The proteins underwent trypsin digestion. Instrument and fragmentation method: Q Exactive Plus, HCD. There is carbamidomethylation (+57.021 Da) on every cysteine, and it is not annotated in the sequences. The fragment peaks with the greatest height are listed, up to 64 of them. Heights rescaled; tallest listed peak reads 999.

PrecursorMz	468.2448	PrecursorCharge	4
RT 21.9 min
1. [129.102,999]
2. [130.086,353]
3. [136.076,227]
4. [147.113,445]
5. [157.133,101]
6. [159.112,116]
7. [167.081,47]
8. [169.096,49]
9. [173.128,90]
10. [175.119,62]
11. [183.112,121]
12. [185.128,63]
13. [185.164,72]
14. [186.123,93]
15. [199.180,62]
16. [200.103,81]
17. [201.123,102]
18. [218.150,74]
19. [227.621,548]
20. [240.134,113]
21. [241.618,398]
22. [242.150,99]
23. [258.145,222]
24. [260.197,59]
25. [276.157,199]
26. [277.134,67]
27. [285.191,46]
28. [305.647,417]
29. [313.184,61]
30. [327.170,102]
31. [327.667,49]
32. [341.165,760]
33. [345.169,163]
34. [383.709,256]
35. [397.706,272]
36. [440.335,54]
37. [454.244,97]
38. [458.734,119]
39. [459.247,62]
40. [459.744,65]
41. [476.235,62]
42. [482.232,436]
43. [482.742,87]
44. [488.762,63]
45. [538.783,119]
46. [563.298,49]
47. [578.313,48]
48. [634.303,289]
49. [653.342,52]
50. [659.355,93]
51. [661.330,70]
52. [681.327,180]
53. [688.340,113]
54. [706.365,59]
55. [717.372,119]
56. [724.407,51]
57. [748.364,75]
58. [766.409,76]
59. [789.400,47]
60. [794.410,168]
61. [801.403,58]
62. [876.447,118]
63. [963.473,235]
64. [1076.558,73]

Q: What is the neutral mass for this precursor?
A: 1868.950 Da, obtained as 4 × (m/z − 1.00728).

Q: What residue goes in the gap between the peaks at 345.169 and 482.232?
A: The step is 137.063; histidine (H) has residue mass 137.059 and matches it.

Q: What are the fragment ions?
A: 129.102 = y1-18, 130.086 = y1-17, 147.113 = y1, 157.133 = int AI-28, 173.128 = int IS-28, 183.112 = int IS-18, 185.128 = int AI, 186.123 = int GK, 200.103 = int AGA, 201.123 = int IS, 241.618 = b4^2+, 242.150 = int GAI, 258.145 = y2-18, 276.157 = y2, 277.134 = b5^2+, 305.647 = b6^2+, 313.184 = int AGAI, 341.165 = b7^2+, 345.169 = b3, 397.706 = b8^2+, 454.244 = b9^2+, 476.235 = y4, 482.232 = b4, 488.762 = b10-18^2+, 538.783 = y11^2+, 634.303 = y6, 659.355 = y14^2+, 681.327 = b7, 766.409 = a8, 789.400 = b17-17^2+, 794.410 = b8, 801.403 = y8-18, 876.447 = y9, 963.473 = y10, 1076.558 = y11

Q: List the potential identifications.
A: RMGHAGAIISGGKGTAEEK
Certainty: firm, 99%
Other candidates: -

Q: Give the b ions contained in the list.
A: b3, b4, b5, b6, b7, b8 and b9.

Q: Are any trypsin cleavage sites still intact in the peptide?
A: The missed-cleavage count is 2, with no cut after R1 and K13.

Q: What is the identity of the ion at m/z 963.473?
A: mz=963.473; ion=y10; description=the last 10 residues (SGGKGTAEEK), charge 1+